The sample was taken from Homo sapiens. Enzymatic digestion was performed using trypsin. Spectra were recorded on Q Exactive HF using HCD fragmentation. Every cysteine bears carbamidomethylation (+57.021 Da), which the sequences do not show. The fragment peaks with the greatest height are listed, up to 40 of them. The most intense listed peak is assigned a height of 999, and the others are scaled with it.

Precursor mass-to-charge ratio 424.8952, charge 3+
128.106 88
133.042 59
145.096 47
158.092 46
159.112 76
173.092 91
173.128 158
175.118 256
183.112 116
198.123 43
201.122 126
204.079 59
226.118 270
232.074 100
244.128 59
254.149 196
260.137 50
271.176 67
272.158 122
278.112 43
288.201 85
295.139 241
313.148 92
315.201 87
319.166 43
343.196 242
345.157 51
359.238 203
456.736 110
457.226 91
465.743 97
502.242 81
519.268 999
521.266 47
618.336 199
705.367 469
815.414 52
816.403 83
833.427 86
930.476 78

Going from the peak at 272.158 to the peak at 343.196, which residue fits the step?
Gap 71.038: alanine (A), residue mass 71.037.

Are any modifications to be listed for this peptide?
No, none to report.

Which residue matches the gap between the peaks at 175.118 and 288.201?
The residue mass of leucine or isoleucine (L/I) is 113.084, which matches the gap of 113.083.

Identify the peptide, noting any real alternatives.
VTAAPQSVCALR
Assignment confidence: almost certain

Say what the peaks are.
{"immonium C(cam)": 133.042, "TA-CO internal": 145.096, "y1-NH3": 158.092, "TA internal": 173.092, "a2": 173.128, "y1": 175.118, "b2-H2O": 183.112, "PQ-CO internal": 198.123, "b2": 201.122, "CA-CO internal": 204.079, "PQ internal": 226.118, "CA internal": 232.074, "TAA internal": 244.128, "b3-H2O": 254.149, "y4^2": 260.137, "y2-NH3": 271.176, "b3": 272.158, "y2": 288.201, "PQS-H2O internal": 295.139, "PQS internal": 313.148, "a4": 315.201, "b4": 343.196, "CAL internal": 345.157, "y3": 359.238, "y8-H2O^2": 456.736, "y8-NH3^2": 457.226, "y8^2": 465.743, "y4-NH3": 502.242, "y4": 519.268, "y5": 618.336, "y6": 705.367, "y7-H2O": 815.414, "y7-NH3": 816.403, "y7": 833.427, "y8": 930.476}

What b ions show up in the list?
b2, b3 and b4.

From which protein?
Alpha-2-macroglobulin (A2M, P01023), residues 587 to 598.

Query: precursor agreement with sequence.
That is an error of -1.4 ppm, since the calculated m/z is 424.8958.